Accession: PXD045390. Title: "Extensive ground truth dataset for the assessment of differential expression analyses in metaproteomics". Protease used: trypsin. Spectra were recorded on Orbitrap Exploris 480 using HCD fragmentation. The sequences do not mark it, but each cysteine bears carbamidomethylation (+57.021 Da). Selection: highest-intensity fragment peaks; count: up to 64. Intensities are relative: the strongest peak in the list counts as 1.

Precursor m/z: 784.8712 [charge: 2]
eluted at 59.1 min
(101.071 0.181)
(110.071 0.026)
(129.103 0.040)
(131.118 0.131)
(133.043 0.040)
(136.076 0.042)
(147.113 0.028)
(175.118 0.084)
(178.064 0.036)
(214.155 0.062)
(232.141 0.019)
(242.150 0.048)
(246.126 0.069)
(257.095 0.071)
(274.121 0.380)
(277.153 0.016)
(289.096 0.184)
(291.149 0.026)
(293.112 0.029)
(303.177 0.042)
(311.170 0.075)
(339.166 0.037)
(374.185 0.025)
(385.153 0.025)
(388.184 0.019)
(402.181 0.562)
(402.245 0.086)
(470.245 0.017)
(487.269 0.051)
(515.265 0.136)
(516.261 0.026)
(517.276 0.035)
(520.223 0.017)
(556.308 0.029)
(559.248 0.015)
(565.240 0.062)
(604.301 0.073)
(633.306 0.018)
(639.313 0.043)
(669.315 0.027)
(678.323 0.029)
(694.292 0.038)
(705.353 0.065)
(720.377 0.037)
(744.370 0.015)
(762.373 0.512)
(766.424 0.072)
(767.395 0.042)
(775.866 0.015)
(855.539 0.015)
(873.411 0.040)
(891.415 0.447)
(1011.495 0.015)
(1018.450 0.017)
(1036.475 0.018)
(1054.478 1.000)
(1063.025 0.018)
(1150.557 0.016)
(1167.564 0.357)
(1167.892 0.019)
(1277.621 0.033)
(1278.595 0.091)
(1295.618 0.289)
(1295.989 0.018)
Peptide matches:
- ICQIYEGTSDVQR 99%
Mods: only the fixed ones
Elemental formula: C65H105N19O24S
Theoretical neutral mass: 1567.7301 Da
Precursor error: -1.4 ppm
Intensity explained: 84%
Backbone bonds with an ion: 11 of 12
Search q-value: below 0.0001
Residues whose order the peaks leave open: I1-C2
Fragment annotation: 175.118 y1, 303.177 y2, 402.245 y3, 517.276 y4, 604.301 y5, 705.353 y6, 762.373 y7, 891.415 y8, 1054.478 y9, 1167.564 y10, 1295.618 y11, 274.121 b2, 402.181 b3, 515.265 b4, 678.323 b5, 744.370 y7-H2O, 873.411 y8-H2O, 1036.475 y9-H2O, 1277.621 y11-H2O, 1278.595 y11-NH3, 639.313 y11-H2O++, 385.153 b3-NH3, 246.126 a2, 374.185 a3, 487.269 a4, 775.866 p-H2O++, 214.155 internal QI-CO, 242.150 internal QI, 277.153 internal IY, 289.096 internal CQ, 293.112 internal YE, 565.240 internal CQIY, 101.071 immonium Q, 133.043 immonium C(cam), 136.076 immonium Y